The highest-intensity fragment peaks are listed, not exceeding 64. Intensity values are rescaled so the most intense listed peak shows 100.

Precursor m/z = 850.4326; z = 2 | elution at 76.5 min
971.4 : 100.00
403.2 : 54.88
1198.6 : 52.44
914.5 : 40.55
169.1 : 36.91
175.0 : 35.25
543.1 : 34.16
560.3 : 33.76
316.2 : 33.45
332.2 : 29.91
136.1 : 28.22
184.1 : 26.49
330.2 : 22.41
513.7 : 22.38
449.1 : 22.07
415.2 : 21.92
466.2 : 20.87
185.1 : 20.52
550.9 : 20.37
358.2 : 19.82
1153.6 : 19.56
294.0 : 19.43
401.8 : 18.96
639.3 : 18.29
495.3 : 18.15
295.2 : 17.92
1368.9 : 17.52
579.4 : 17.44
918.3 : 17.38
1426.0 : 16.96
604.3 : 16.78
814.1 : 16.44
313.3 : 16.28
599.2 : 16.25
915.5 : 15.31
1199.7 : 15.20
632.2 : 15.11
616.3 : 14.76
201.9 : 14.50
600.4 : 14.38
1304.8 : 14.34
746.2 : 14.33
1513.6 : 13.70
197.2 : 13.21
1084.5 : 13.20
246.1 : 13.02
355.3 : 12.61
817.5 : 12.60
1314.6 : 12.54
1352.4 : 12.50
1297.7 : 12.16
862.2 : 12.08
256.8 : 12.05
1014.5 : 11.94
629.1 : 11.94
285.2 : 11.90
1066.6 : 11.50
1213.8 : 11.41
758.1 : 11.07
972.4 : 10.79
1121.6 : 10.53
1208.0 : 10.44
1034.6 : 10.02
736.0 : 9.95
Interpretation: SPFAVNIGPASVPGAC[+57.0215]R (confidence 99%)
PTMs: carbamidomethylation on C16
Monoisotopic mass: 1698.8512 Da
Explained intensity: 39%
Bonds covered: 10 of 16
Protein match: Filamin-B isoform X1 (flnba, A0AC58GU10)
Protein positions: 440-456
Organism: Danio rerio
Annotation:
971.4 : 100.00 y10
403.2 : 54.88 b4
1198.6 : 52.44 y12
914.5 : 40.55 y9
169.1 : 36.91 none
175.0 : 35.25 y1
543.1 : 34.16 y11 2+
560.3 : 33.76 y5
316.2 : 33.45 none
332.2 : 29.91 b3
136.1 : 28.22 none
184.1 : 26.49 none
330.2 : 22.41 none
513.7 : 22.38 none
449.1 : 22.07 none
415.2 : 21.92 none
466.2 : 20.87 none
185.1 : 20.52 b2
550.9 : 20.37 none
358.2 : 19.82 none
1153.6 : 19.56 none
294.0 : 19.43 none
401.8 : 18.96 none
639.3 : 18.29 none
495.3 : 18.15 none
295.2 : 17.92 none
1368.9 : 17.52 none
579.4 : 17.44 none
918.3 : 17.38 none
1426.0 : 16.96 none
604.3 : 16.78 none
814.1 : 16.44 none
313.3 : 16.28 none
599.2 : 16.25 b6-NH3
915.5 : 15.31 y9 iso1
1199.7 : 15.20 y12 iso1
632.2 : 15.11 none
616.3 : 14.76 b6
201.9 : 14.50 none
600.4 : 14.38 none
1304.8 : 14.34 none
746.2 : 14.33 none
1513.6 : 13.70 none
197.2 : 13.21 none
1084.5 : 13.20 y11
246.1 : 13.02 none
355.3 : 12.61 none
817.5 : 12.60 y8
1314.6 : 12.54 none
1352.4 : 12.50 none
1297.7 : 12.16 y13
862.2 : 12.08 none
256.8 : 12.05 none
1014.5 : 11.94 none
629.1 : 11.94 none
285.2 : 11.90 none
1066.6 : 11.50 none
1213.8 : 11.41 none
758.1 : 11.07 none
972.4 : 10.79 y10 iso1
1121.6 : 10.53 none
1208.0 : 10.44 none
1034.6 : 10.02 none
736.0 : 9.95 none

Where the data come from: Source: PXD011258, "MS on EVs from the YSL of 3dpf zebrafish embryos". The sample originates from Danio rerio. The enzyme used for digestion was trypsin. Fragmentation by HCD; spectra measured on LTQ Orbitrap. Fragment m/z values are accurate only to about 0.5.